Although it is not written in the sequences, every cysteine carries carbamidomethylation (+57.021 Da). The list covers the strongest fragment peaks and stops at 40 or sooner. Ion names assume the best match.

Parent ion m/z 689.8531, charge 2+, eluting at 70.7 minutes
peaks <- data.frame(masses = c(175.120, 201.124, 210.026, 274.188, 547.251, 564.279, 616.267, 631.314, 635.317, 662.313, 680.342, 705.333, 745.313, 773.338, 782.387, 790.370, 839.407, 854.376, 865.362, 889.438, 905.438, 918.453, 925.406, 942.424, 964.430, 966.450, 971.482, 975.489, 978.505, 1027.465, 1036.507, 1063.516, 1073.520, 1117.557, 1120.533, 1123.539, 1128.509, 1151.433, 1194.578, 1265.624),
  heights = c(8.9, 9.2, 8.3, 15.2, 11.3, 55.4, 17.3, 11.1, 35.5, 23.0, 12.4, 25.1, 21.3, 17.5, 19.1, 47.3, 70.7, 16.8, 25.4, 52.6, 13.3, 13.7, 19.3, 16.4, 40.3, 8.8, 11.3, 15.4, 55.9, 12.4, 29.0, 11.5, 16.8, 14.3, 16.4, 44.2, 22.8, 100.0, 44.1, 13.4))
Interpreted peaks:
175.120  y(1)
274.188  y(2)
662.313  y(6)
790.370  y(7)
889.438  y(8)
1036.507  y(9)
1123.539  y(10)
1194.578  y(11)
1265.624  y(12)
773.338  y(7)-17
Leading candidate: IAASFVQSADDVR
Estimated confidence: 99%
PTMs: none
Chemical formula: C59H95N17O21
Monoisotopic mass: 1377.6888 Da
Explained intensity: 29%
Backbone bonds with an ion: 9 of 12
Neutral mass: 1377.692 Da
Cleavage: one end was not made by the enzyme
Order taken from the database: S8-D11

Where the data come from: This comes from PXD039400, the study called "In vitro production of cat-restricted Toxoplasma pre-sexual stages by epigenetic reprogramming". Species listed for the study: Homo sapiens and Toxoplasma gondii RH. Recorded for this sample: strain: RH AP2XII-1 mAID / AP2XI-2 mAID; material: infected human foreskin fibroblast cells; genotype: AP2XII-1 and AP2XI-2 conditional double knockdown (auxin-inducible degron); treatment: indole-3-acetic acid (AP2 depletion); time: 48 h; medium: DMEM with 10% fetal bovine serum. The proteins had been digested by trypsin. Spectrometer: Q Exactive HF.